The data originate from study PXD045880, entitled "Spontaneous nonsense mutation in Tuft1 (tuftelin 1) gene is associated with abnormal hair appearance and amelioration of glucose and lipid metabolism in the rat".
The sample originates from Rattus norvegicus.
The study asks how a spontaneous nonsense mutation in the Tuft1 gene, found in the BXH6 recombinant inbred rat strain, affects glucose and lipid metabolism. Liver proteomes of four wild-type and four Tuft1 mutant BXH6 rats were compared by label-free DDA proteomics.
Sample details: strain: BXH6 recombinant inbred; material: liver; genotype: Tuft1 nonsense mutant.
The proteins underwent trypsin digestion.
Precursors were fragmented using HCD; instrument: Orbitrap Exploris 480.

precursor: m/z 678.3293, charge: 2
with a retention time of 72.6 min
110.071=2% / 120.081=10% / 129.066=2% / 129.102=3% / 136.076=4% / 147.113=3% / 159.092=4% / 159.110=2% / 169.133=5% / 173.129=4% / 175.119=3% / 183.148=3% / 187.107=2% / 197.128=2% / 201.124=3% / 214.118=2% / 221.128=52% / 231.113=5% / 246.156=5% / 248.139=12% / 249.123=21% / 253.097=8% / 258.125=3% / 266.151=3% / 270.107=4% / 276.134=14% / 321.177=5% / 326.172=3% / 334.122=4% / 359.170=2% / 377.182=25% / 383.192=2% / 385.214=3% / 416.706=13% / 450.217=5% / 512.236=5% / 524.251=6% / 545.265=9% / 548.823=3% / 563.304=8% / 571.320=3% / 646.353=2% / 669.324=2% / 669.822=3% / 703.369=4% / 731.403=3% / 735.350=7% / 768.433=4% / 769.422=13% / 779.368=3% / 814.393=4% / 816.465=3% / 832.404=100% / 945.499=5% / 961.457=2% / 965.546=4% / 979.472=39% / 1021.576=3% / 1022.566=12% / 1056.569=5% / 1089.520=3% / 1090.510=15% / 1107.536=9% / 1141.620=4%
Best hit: TFQFPGDIESSK 0.99
Modified residues: none; Formula: C61H90N14O21; Theoretical neutral mass: 1354.6405 Da; Explained intensity: 74%; Cleavages seen: 8 of 11; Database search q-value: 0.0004; Protein match: Solute carrier organic anion transporter family member 1A4 (Slco1a4, O35913); Residues: 624-635; Observed mass: 1354.644 Da; Residues the ladder does not order: T1-F2, G6-D7
Peak labels:
mz,ion
832.40,y8
221.13,a2
979.47,y9
377.18,b3
249.12,b2
1090.51,y10-NH3
276.13,FQ internal
416.71,y8++
248.14,FQ-CO internal
120.08,Imm-F
545.27,y10-H2O++
1107.54,y10
563.30,y5
735.35,y7
524.25,b4
231.11,b2-H2O
512.24,PGDIE internal
450.22,y4
321.18,y3
270.11,PGD internal
814.39,y8-H2O
147.11,y1
129.10,y1-H2O
1089.52,y10-H2O
669.82,p-H2O++ M+1
961.46,y9-H2O
383.19,PGDI internal
669.32,p-H2O++
359.17,b3-H2O